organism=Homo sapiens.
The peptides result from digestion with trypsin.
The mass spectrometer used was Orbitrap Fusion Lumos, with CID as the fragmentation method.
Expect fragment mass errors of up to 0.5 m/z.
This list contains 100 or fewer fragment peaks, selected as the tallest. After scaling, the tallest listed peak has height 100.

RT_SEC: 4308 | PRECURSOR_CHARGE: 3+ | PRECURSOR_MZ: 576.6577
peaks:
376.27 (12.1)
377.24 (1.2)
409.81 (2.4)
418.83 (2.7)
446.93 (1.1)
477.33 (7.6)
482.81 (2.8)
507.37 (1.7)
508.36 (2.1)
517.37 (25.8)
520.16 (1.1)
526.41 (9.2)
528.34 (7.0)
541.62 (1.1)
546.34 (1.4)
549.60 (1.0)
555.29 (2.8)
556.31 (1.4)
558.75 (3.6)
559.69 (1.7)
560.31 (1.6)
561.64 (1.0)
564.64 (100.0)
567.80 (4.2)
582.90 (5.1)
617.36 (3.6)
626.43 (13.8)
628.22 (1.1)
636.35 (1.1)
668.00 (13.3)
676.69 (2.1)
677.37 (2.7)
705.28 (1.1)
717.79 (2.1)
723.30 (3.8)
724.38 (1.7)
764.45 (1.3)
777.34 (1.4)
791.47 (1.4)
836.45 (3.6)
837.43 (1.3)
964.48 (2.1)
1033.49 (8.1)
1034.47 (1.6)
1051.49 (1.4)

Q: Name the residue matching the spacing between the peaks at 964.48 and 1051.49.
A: The spacing of 87.01 matches serine (S), whose residue mass is 87.03.

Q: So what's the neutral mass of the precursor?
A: 1726.951 Da, obtained as 3 × (m/z − 1.00728).

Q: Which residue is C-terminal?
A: Lysine (K)

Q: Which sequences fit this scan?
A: [TMT6plex]-YQDSLQSISTK[TMT6plex]
Confidence: 0.99
Other possibilities: none

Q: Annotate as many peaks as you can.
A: 376.27 [y1]; 477.33 [y2]; 764.45 [y5]; 723.30 [b4]; 836.45 [b5]; 418.83 [b5++]; 964.48 [b6]; 482.81 [b6++]; 1051.49 [b7]; 526.41 [b7++]; 582.90 [b8++]; 626.43 [b9++]; 409.81 [b5-H2O++]; 1033.49 [b7-H2O]; 517.37 [b7-H2O++]; 617.36 [b9-H2O++]; 668.00 [b10-H2O++]; 377.24 [y1 isotope]; 724.38 [b4 isotope]; 837.43 [b5 isotope]

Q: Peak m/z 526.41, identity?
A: The peak at m/z 526.41 is the ion b7++, which here means the first 7 residues (YQDSLQS), charge 2+.

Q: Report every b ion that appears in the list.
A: b4, b5, b6, b7, b8 and b9.

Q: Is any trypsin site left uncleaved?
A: No missed cleavages.

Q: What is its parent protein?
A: Nesprin-1 (SYNE1, Q8NF91), residues 5968 to 5978.